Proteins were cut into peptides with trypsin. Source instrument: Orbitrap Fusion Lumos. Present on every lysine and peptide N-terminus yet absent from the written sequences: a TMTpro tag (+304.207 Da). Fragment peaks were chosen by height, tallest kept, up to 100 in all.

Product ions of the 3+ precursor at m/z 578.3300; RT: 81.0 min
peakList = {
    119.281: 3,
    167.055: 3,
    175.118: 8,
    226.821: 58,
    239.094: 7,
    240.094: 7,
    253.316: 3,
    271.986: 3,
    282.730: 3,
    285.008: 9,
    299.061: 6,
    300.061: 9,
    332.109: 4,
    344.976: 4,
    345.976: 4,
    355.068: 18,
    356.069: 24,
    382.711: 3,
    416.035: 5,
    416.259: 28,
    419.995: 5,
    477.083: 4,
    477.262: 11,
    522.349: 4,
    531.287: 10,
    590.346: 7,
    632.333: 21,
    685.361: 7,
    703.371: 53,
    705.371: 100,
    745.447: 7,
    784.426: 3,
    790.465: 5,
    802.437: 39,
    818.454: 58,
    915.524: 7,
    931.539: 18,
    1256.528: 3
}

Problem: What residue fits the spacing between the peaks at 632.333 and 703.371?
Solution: The gap amounts to 71.038; the matching residue is alanine (A) at residue mass 71.037.

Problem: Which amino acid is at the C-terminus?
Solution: Arginine [R].

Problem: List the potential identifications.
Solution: GDLDILVATDVAAR
Match probability: 99%

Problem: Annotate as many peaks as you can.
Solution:
y1: 175.118
y4: 416.259
b2: 477.262
y5: 531.287
b3: 590.346
y6: 632.333
y7-18: 685.361
y7: 703.371
b4: 705.371
y8-18: 784.426
a5: 790.465
y8: 802.437
b5: 818.454
y9: 915.524
b6: 931.539